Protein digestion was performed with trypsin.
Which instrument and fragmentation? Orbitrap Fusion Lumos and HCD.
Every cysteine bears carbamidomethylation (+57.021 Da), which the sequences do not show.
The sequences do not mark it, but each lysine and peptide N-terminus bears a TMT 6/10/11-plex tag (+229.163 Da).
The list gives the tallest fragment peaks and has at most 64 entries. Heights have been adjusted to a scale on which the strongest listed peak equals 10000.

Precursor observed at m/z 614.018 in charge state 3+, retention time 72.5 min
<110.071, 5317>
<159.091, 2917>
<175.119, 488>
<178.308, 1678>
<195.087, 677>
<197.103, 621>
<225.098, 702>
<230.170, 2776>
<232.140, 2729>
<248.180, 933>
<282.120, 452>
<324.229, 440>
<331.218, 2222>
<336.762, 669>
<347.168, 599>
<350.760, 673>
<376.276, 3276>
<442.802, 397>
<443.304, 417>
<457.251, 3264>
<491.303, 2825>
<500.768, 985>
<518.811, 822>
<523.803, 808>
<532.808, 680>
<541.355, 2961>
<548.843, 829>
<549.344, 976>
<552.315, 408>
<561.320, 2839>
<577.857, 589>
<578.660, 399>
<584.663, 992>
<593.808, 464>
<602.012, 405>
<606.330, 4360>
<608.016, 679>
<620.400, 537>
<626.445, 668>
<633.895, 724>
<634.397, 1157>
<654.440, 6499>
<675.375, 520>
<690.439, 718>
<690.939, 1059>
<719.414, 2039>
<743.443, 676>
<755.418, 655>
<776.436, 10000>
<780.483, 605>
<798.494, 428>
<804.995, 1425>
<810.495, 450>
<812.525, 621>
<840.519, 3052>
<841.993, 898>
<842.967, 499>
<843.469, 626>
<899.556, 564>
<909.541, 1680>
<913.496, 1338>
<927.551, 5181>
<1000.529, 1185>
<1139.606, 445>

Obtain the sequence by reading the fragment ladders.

Since the precursor at m/z 614.018 has charge 3+, its neutral mass is 1839.032 Da.

y series, C-terminal residue first, counted from water plus a proton (19.018):
y1 376.276: +357.258 = K(+229.16)
y2 491.303: +115.027 = D
y3 606.330: +115.027 = D
y4 719.414: +113.084 = L/I
y5 776.436: +57.022 = G
y6 913.496: +137.060 = H
y7 1000.529: +87.033 = S
Last y ion to MH+: 839.51 = a stretch that the mass alone does not identify

b ions: N-terminus first, starting mass one proton (1.007):
b1 331.218: +330.211 = T with the terminal +229.16
b3 541.355: +210.137 = possibly L/I + P (order not shown)
b4 654.440: +113.085 = L/I
b5 840.519: +186.079 = W
b6 927.551: +87.032 = S

What the steps support is T[210.137]LWSHGLDDK; they leave the rest open. Read L as L or I.

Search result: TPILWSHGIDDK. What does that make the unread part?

Gap 210.137 -> PI (210.137)
Whole peptide: calculated 1839.030 Da, measured 1839.032.

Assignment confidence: 99%
Assignments: [(776.436, "y5"), (654.440, "b4"), (110.071, "immonium H"), (927.551, "b6"), (606.330, "y3"), (376.276, "y1"), (457.251, "y6^2+"), (840.519, "b5"), (541.355, "b3"), (159.091, "immonium W"), (561.320, "b8^2+"), (491.303, "y2"), (230.170, "whole tag"), (331.218, "b1"), (719.414, "y4"), (909.541, "b6-H2O"), (913.496, "y6"), (1000.529, "y7"), (500.768, "y7^2+"), (523.803, "b7-H2O^2+"), (225.098, "SH internal"), (532.808, "b7^2+"), (608.016, "parent-H2O^3+"), (195.087, "HG internal"), (626.445, "a4"), (755.418, "y11^2+"), (197.103, "SH-CO internal"), (812.525, "a5"), (899.556, "a6"), (675.375, "b10^2+"), (593.808, "y8^2+"), (282.120, "SHG internal"), (324.229, "PIL internal"), (552.315, "b8-H2O^2+")]